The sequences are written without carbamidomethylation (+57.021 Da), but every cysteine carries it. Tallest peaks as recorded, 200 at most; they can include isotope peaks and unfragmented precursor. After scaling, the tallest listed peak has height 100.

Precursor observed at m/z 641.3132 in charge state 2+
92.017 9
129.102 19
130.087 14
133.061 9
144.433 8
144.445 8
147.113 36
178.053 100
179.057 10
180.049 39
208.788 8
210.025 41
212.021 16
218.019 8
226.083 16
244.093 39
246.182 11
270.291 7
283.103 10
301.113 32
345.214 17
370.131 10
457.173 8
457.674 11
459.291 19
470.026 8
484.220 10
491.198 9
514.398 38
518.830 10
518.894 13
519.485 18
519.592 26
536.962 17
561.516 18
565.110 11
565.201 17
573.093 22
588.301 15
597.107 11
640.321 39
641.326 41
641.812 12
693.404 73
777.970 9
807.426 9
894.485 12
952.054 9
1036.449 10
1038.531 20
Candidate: [Formyl]-SQGSSNPHNVVK
How sure: more likely than not, 80%
Competing matches: S[Formyl]QGSSNPHNVVK, less likely, 10%
Assignments (best match): 129.102 = y(1)-H2O; 130.087 = y(1)-NH3; 147.113 = y(1); 226.083 = b(2)-H2O; 244.093 = b(2); 246.182 = y(2); 283.103 = b(3)-H2O; 301.113 = b(3); 370.131 = b(4)-H2O; 457.173 = b(5)-H2O; 459.291 = y(4); 693.404 = y(6); 894.485 = y(8); 1036.449 = b(10); 1038.531 = y(10)

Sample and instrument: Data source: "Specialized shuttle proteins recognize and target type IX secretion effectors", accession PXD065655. Sampled organism(s): Flavobacterium johnsoniae. Experimental condition: strain: CJ1827 (streptomycin-resistant derivative of ATCC 17061); material: cell lysate; medium: Casitone Yeast Extract (CYE); extract: anti-GFP co-immunoprecipitation after DSSO cross-linking. Enzyme: trypsin. Mass spectrometer: Q Exactive Plus. Processing: isotope clusters collapsed and converted to charge 1; other peaks left as measured.